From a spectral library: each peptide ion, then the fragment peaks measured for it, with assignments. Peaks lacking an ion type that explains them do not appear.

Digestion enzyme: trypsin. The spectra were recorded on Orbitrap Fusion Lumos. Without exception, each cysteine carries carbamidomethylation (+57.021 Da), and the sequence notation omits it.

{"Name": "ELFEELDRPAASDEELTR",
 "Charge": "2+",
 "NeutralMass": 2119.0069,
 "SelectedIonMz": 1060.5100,
 "mz_array": [120.08, 175.12, 215.14, 243.13, 259.14, 389.25, 406.16, 518.29, 647.33, 736.87, 849.39, 995.99, 1032.50, 1088.52, 1227.60, 1244.62, 1342.62, 1473.69, 1601.77, 1731.77, 2120.01],
 "intensity_array": [165, 349, 209, 217, 126, 253, 137, 183, 707, 216, 103, 152, 258, 955, 105, 1682, 158, 477, 312, 131, 10000],
 "annotation": ["immonium F", "y1", "a2", "b2", "y2-NH3", "y3", "int FEE", "y4", "y5", "y13(2+)", "y7", "y17(2+)", "b8", "y10", "y11-NH3", "y11", "y12-NH3", "b13", "y14", "b15", "prec"]}
Probability: 99%

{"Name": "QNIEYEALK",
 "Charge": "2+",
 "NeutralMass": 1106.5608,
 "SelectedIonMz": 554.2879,
 "mz_array": [101.07, 102.05, 129.10, 130.09, 136.08, 147.11, 201.09, 215.14, 225.10, 226.08, 242.19, 243.11, 243.13, 260.20, 275.10, 293.11, 331.23, 338.18, 339.17, 356.19, 364.15, 404.14, 422.15, 442.26, 460.28, 467.22, 468.21, 493.19, 623.34, 630.29, 631.28, 734.37, 752.38, 759.33, 830.37, 865.47, 943.45, 962.48, 979.51],
 "intensity_array": [1270, 859, 2485, 1965, 583, 4582, 653, 614, 2720, 3031, 500, 1755, 810, 2881, 605, 1459, 3825, 765, 1842, 405, 2623, 1082, 778, 639, 2993, 1031, 1245, 1318, 8878, 802, 435, 3838, 10000, 3394, 4346, 4932, 988, 411, 1528],
 "annotation": ["a1", "immonium E", "y1-H2O", "y1-NH3", "immonium Y", "y1", "int EA", "int IE-CO", "b2-H2O", "b2-NH3", "y2-H2O", "b2", "int IE", "y2", "int EY-H2O", "int EY", "y3", "b3-H2O", "b3-NH3", "b3", "int YEA", "int EYE-H2O", "int EYE", "y4-H2O", "y4", "b4-H2O", "b4-NH3", "int EYEA", "y5", "b5-H2O", "b5-NH3", "y6-H2O", "y6", "b6-H2O", "b7-H2O", "y7", "b8-H2O", "y8-NH3", "y8"]}
Probability: 99%

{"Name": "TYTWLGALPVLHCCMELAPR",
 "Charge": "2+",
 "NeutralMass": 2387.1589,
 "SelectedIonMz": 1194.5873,
 "mz_array": [159.09, 175.12, 197.13, 237.12, 255.15, 260.14, 265.12, 270.12, 272.17, 288.13, 300.17, 343.21, 348.16, 357.19, 366.17, 428.23, 451.20, 456.29, 534.24, 704.34, 775.37, 876.40, 1036.44, 1173.49, 1286.58, 1482.70, 1723.84],
 "intensity_array": [995, 311, 309, 656, 224, 448, 853, 229, 560, 853, 204, 346, 787, 188, 935, 198, 189, 567, 893, 303, 553, 278, 978, 1969, 1320, 10000, 2197],
 "annotation": ["immonium W", "y1", "int PV", "a2", "y2-NH3", "int TW-CO", "b2", "int TW-H2O", "y2", "int TW", "int WL", "y3", "b3-H2O", "int WLG", "b3", "int WLGA", "int YTW", "y4", "b4-H2O", "b6-H2O", "b7-H2O", "y7", "y8", "y9", "y10", "y12", "y15"]}
Probability: 99%

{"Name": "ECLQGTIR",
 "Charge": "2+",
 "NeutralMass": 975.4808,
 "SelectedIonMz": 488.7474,
 "mz_array": [101.07, 102.05, 175.12, 242.15, 272.07, 288.20, 290.08, 385.15, 389.25, 428.26, 446.27, 556.32, 557.30, 574.33, 670.39, 687.41, 847.44],
 "intensity_array": [579, 1105, 2383, 897, 5443, 735, 2300, 1338, 854, 635, 10000, 938, 4051, 9415, 813, 8623, 774],
 "annotation": ["immonium Q", "a1", "y1", "int LQ", "b2-H2O", "y2", "b2", "b3-H2O", "y3", "y4-H2O", "y4", "y5-H2O", "y5-NH3", "y5", "y6-NH3", "y6", "y7"]}
Probability: 99%

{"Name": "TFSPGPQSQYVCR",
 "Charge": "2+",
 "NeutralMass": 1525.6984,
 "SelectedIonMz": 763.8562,
 "mz_array": [101.07, 120.08, 127.09, 155.08, 157.10, 167.08, 175.12, 185.09, 198.12, 216.10, 221.13, 224.10, 226.12, 235.11, 242.11, 249.12, 283.14, 313.15, 318.12, 335.15, 370.17, 380.19, 434.22, 441.21, 467.22, 510.24, 587.77, 595.28, 596.28, 630.79, 708.32, 725.34, 794.36, 795.35, 812.37, 922.42, 923.40, 940.43, 1020.46, 1037.48, 1094.50, 1174.54, 1175.53, 1191.55, 1278.59],
 "intensity_array": [604, 371, 555, 853, 627, 116, 775, 539, 232, 123, 4553, 455, 1182, 160, 344, 2415, 249, 179, 350, 2004, 152, 703, 1154, 160, 181, 317, 343, 231, 9863, 212, 241, 1713, 148, 264, 6440, 312, 869, 1830, 1433, 10000, 7393, 158, 165, 6680, 4468],
 "annotation": ["immonium Q", "immonium F", "int PG-CO", "int PG", "int SP-CO", "int SP-H2O", "y1", "int SP", "int PQ-CO", "int QS", "a2", "int SPG-H2O", "int PQ", "int FS", "int SPG", "b2", "int GPQ", "int PQS", "y2-NH3", "y2", "int GPQS", "int PGPQ", "y3", "int PQSQ", "int PGPQS", "y8-H2O(2+)", "y10-NH3(2+)", "int PGPQSQ", "y10(2+)", "y11-H2O(2+)", "y5-NH3", "y5", "y6-H2O", "y6-NH3", "y6", "y7-H2O", "y7-NH3", "y7", "y8-NH3", "y8", "y9", "b11-H2O", "b11-NH3", "y10", "y11"]}
Probability: 99%